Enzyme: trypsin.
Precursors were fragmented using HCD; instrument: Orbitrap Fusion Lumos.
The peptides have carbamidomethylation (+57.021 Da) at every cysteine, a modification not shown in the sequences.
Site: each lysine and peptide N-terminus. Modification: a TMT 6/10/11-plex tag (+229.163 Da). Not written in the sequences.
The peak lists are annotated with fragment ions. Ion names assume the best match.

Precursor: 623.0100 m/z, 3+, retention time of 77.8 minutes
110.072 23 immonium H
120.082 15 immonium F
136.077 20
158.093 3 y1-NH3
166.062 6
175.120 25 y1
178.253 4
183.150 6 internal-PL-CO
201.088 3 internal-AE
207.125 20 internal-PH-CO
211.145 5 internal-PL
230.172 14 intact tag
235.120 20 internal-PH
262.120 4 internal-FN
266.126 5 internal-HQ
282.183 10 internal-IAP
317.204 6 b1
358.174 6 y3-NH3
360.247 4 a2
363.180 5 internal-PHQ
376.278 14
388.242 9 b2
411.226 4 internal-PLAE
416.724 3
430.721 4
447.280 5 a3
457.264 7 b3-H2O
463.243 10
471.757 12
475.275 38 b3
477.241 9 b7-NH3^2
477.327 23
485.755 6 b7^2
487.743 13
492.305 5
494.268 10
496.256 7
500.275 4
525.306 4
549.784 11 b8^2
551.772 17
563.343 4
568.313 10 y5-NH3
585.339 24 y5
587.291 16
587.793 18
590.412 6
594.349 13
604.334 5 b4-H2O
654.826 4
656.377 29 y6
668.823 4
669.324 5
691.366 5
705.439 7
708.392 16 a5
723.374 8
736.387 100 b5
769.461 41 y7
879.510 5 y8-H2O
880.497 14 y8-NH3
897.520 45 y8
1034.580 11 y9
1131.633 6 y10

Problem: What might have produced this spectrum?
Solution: SASFNPHQIAPLAER
ID confidence: very strong, 99%

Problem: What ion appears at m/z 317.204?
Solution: m/z: 317.204 | Ion: b1 | Description: the first residue (S), charge 1+

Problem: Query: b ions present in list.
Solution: b1, b2, b3, b5, b7 and b8.

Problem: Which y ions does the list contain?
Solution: y1, y5, y6, y7, y8, y9 and y10.

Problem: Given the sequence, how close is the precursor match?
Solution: The calculated m/z is 623.0056, so the error is +7.0 ppm.